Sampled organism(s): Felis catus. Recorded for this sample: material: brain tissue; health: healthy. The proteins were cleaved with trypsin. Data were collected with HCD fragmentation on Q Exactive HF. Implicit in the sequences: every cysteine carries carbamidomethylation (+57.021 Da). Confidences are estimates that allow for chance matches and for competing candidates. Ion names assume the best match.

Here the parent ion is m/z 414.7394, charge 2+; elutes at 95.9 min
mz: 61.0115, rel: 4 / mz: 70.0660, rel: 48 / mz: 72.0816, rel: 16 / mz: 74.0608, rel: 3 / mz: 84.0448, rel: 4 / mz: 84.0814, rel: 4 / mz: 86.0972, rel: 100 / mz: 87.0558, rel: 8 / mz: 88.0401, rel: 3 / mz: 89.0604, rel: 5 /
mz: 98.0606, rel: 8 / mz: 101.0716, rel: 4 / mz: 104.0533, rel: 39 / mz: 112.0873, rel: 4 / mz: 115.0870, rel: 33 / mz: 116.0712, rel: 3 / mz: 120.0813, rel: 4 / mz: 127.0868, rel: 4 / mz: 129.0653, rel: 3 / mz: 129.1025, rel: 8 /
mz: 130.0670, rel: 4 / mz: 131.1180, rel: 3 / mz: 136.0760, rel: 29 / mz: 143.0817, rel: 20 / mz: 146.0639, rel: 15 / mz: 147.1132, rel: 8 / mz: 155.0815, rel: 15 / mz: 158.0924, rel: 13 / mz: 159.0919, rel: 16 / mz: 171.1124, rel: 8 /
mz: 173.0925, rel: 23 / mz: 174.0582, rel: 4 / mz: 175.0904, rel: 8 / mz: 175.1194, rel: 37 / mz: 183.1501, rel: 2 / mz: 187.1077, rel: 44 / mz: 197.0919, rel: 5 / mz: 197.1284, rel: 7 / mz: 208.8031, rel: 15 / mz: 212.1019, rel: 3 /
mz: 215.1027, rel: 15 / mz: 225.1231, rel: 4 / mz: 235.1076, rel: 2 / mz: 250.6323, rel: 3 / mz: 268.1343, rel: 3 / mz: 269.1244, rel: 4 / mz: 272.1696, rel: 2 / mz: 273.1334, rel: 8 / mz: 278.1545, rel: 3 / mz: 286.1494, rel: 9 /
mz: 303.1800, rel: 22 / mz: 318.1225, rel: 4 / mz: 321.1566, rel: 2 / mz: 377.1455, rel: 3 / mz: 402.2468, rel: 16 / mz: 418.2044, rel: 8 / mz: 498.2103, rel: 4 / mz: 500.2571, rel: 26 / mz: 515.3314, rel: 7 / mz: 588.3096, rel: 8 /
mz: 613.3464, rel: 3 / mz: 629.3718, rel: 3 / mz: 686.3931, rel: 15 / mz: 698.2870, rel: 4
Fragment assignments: imm(V) at 72.0816, imm(Q-NH3) at 84.0448, imm(L/I) at 86.0972, imm(N) at 87.0558, imm(Q) at 101.0716, imm(R-NH3) at 112.0873, a2 at 115.0870, b2 at 143.0817, y1-NH3 at 158.0924, y1 at 175.1194, y2-NH3 at 286.1494, y2 at 303.1800, y3 at 402.2468, y4 at 515.3314, y5 at 629.3718, y6 at 686.3931
Sequence: AAGNLVQR - 0.99
PTMs: none | Formula: C34H61N13O11 | Calculated monoisotopic mass: 827.4613 Da | Precursor mass error: +3.5 ppm | Intensity explained: 41% | From protein: ATP-dependent 6-phosphofructokinase (PFKP, A0ABI7YTJ9) | Residues: 242-249 | Taxon: Felis catus